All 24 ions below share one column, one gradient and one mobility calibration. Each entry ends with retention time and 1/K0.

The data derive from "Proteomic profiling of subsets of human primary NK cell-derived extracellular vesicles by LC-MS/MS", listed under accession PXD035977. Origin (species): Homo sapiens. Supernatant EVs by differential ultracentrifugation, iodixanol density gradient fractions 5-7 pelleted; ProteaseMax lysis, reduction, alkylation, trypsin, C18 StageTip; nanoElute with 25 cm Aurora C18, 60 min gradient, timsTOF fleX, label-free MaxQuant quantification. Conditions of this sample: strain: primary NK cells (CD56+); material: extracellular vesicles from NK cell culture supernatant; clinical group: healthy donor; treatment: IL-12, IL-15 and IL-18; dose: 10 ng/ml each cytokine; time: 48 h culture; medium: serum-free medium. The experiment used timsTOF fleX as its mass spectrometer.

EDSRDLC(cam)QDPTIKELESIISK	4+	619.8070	43.0	0.866
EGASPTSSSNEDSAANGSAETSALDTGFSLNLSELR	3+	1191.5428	46.7	1.150
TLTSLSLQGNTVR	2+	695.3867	23.7	0.993
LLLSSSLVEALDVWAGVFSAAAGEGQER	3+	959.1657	65.5	1.222
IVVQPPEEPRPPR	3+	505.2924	18.1	0.875
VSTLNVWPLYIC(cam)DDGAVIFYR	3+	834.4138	57.9	1.050
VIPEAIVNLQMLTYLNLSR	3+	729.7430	59.0	0.984
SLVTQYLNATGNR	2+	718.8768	28.3	0.982
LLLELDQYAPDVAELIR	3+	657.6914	57.8	0.936
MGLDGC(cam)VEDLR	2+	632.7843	25.7	0.963
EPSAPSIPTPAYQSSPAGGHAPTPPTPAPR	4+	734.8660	26.1	1.017
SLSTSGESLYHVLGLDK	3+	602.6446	37.3	0.879
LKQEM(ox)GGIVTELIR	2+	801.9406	25.8	1.072
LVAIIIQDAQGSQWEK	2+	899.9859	35.7	1.109
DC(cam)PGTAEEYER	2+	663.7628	10.5	0.943
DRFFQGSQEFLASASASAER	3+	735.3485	32.5	1.016
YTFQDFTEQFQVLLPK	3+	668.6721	58.6	0.928
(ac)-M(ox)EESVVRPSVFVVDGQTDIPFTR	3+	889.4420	46.8	1.101
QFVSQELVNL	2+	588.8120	41.8	0.916
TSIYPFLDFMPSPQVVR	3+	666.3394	56.3	0.927
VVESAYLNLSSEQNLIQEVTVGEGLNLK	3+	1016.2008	56.3	1.202
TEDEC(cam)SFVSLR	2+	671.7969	23.3	0.951
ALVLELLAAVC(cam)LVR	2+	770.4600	62.0	1.123
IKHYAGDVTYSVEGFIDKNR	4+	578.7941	24.8	0.893